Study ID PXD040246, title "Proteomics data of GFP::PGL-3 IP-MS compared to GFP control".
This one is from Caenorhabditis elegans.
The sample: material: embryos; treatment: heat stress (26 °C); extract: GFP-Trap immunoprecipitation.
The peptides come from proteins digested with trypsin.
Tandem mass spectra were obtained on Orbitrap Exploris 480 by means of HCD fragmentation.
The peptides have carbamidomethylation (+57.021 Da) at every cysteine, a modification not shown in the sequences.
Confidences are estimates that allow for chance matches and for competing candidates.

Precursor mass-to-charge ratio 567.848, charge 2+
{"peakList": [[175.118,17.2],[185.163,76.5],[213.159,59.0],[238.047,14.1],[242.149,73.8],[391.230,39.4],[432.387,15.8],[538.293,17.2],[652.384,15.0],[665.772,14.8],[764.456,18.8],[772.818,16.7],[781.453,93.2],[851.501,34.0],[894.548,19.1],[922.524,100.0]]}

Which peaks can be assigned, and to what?
175.118 = y1 | 185.163 = a2 | 213.159 = b2 | 538.293 = y4 | 764.456 = y6 | 851.501 = y7 | 922.524 = y8

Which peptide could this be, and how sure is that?
* VLASLLTVYR: 0.99

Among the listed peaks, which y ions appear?
y1, y4, y6, y7 and y8.